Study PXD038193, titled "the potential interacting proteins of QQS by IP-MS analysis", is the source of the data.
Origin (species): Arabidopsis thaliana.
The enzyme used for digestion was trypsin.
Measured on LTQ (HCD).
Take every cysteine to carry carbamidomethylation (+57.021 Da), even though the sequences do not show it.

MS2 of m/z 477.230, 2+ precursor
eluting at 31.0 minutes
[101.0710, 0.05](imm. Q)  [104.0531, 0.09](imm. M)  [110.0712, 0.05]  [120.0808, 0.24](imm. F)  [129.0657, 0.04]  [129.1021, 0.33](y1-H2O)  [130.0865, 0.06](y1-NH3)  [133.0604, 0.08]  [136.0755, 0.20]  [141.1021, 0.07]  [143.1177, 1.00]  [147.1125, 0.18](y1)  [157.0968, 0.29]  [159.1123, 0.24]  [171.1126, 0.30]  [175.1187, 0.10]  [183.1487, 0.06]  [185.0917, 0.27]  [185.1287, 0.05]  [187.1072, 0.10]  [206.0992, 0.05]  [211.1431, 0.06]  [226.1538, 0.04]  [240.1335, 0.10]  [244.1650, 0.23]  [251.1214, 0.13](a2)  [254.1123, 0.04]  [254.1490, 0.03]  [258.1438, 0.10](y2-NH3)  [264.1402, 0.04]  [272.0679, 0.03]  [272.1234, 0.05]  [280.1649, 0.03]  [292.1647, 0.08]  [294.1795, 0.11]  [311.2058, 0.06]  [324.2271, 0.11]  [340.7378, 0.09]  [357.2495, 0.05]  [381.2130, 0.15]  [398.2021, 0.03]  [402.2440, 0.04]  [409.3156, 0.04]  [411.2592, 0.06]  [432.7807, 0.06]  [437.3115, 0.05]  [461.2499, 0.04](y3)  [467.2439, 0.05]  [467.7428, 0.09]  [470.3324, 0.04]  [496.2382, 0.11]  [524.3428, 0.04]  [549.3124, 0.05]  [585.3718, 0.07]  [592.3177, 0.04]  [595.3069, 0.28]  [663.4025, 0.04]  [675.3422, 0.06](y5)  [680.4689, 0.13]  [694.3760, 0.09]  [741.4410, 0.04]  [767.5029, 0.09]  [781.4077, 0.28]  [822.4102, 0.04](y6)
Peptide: MFVDWQK
Posterior probability: 90%
PTMs: none | Formula: C45H64N10O11S
Likely also present: GLSVVDSFK/2 at m/z 476.26, with 171.1126 is b2, 294.1795 is y2, 381.2130 is y3, 496.2382 is y4, 595.3069 is y5, 694.3760 is y6, 781.4077 is y7